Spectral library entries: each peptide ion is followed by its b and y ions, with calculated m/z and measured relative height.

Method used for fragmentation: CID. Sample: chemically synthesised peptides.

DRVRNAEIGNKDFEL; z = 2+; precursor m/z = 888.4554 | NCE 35
[261.14 1] "y2"
[272.14 1] "b2"
[371.20 1] "b3"
[408.21 1] "y3"
[421.22 1] "b7^2+"
[468.25 1] "y8^2+"
[506.27 2] "b9^2+"
[523.24 1] "y4"
[527.30 3] "b4"
[563.29 3] "b10^2+"
[568.29 1] "y10^2+"
[625.31 2] "y11^2+"
[627.34 35] "b11^2+"
[641.35 2] "b5"
[651.33 4] "y5"
[684.85 100] "b12^2+"
[703.36 1] "y12^2+"
[712.38 4] "b6"
[758.39 11] "b13^2+"
[765.38 10] "y6"
[822.91 49] "b14^2+"
[830.94 66] "y14^2+"
[841.43 6] "b7"
[935.48 5] "y8"
[954.51 1] "b8"
[1011.53 2] "b9"
[1064.53 1] "y9"
[1125.58 2] "b10"
[1135.56 2] "y10"
[1249.61 1] "y11"
[1253.67 1] "b11"
[1368.70 1] "b12"
[1405.71 1] "y12"
[1504.78 2] "y13"
[1515.77 1] "b13"
[1644.81 1] "b14"

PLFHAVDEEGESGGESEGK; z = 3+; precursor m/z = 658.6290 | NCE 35
[204.13 6] "y2"
[210.61 1] "y4^2+"
[211.14 3] "b2"
[248.14 1] "b4^2+"
[275.13 1] "y5^2+"
[283.66 3] "b5^2+"
[332.15 1] "y7^2+"
[333.18 7] "y3"
[333.19 7] "b6^2+"
[358.21 1] "b3"
[375.67 8] "y8^2+"
[390.71 14] "b7^2+"
[420.21 14] "y4"
[440.19 3] "y9^2+"
[455.23 13] "b8^2+"
[468.70 13] "y10^2+"
[495.27 7] "b4"
[519.75 47] "b9^2+"
[533.22 2] "y11^2+"
[548.26 33] "b10^2+"
[549.25 11] "y5"
[566.31 11] "b5"
[597.74 4] "y12^2+"
[606.27 35] "y6"
[612.78 100] "b11^2+"
[663.29 7] "y7"
[665.38 13] "b6"
[684.81 9] "b13^2+"
[713.32 5] "b14^2+"
[740.31 4] "y15^2+"
[750.33 94] "y8"
[777.84 15] "b15^2+"
[780.40 16] "b7"
[821.35 11] "b16^2+"
[879.37 15] "y9"
[885.88 30] "b17^2+"
[909.45 14] "b8"
[936.39 24] "y10"
[938.91 4] "y18^2+"
[1038.49 28] "b9"
[1065.43 3] "y11"
[1095.51 6] "b10"
[1194.48 1] "y12"
[1224.55 9] "b11"
[1309.50 4] "y13"
[1311.59 1] "b12"
[1408.57 1] "y14"
[1425.63 1] "b14"
[1479.61 1] "y15"
[1554.67 1] "b15"

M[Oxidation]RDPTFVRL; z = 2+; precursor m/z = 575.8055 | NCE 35
[288.20 2] "y2"
[304.14 2] "b2"
[309.14 1] "b5^2+"
[318.20 1] "y5^2+"
[366.72 1] "y6^2+"
[382.67 1] "b6^2+"
[387.27 2] "y3"
[419.17 60] "b3"
[424.24 1] "y7^2+"
[432.21 1] "b7^2+"
[502.29 3] "y8^2+"
[510.26 17] "b8^2+"
[516.22 1] "b4"
[534.34 2] "y4"
[617.27 2] "b5"
[635.39 1] "y5"
[732.44 100] "y6"
[764.34 5] "b6"
[847.47 7] "y7"
[863.41 4] "b7"
[1003.57 1] "y8"
[1019.51 1] "b8"

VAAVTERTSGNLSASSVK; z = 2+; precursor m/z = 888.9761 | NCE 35
[333.21 12] "y3"
[341.22 5] "b4"
[420.25 31] "y4"
[431.74 2] "y9^2+"
[442.27 4] "b5"
[458.25 1] "b9^2+"
[475.25 1] "y10^2+"
[491.28 27] "y5"
[543.78 17] "b11^2+"
[571.31 8] "b6"
[578.31 43] "y6"
[600.32 20] "b12^2+"
[603.83 14] "y12^2+"
[643.84 14] "b13^2+"
[668.35 8] "y13^2+"
[679.36 15] "b14^2+"
[691.40 21] "y7"
[718.87 22] "y14^2+"
[722.87 7] "b15^2+"
[727.41 41] "b7"
[766.39 9] "b16^2+"
[768.40 19] "y15^2+"
[803.92 46] "y16^2+"
[805.44 18] "y8"
[828.46 31] "b8"
[839.44 21] "y17^2+"
[862.46 40] "y9"
[915.49 29] "b9"
[949.49 20] "y10"
[972.51 22] "b10"
[1050.54 36] "y11"
[1086.55 56] "b11"
[1199.64 100] "b12"
[1206.64 43] "y12"
[1286.67 56] "b13"
[1335.69 6] "y13"
[1357.71 73] "b14"
[1436.73 32] "y14"
[1444.74 43] "b15"
[1531.77 50] "b16"
[1535.80 6] "y15"
[1606.84 1] "y16"
[1630.84 71] "b17"

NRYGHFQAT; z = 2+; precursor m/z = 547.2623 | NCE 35
[191.10 1] "y2"
[246.12 1] "b4^2+"
[271.15 2] "b2"
[302.15 1] "y5^2+"
[314.65 2] "b5^2+"
[319.16 1] "y3"
[388.19 5] "b6^2+"
[412.19 1] "y7^2+"
[434.21 2] "b3"
[452.21 65] "b7^2+"
[466.23 3] "y4"
[487.73 100] "b8^2+"
[490.24 1] "y8^2+"
[491.24 3] "b4"
[603.29 1] "y5"
[628.30 13] "b5"
[660.31 1] "y6"
[775.36 11] "b6"
[823.37 2] "y7"
[903.42 2] "b7"
[974.46 1] "b8"
[979.47 1] "y8"

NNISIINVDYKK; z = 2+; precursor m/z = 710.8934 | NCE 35
[229.09 16] "b2"
[275.21 3] "y2"
[342.18 27] "b3"
[429.21 5] "b4"
[438.27 15] "y3"
[440.25 1] "y7^2+"
[496.79 3] "y8^2+"
[540.31 4] "y9^2+"
[542.29 3] "b5"
[553.30 14] "y4"
[596.85 25] "y10^2+"
[637.84 6] "b11^2+"
[652.37 9] "y5"
[653.87 11] "y11^2+"
[655.38 6] "b6"
[766.41 29] "y6"
[769.42 1] "b7"
[868.49 6] "b8"
[879.49 56] "y7"
[983.52 6] "b9"
[992.58 22] "y8"
[1079.61 100] "y9"
[1146.58 2] "b10"
[1192.69 16] "y10"
[1274.67 3] "b11"
[1306.74 1] "y11"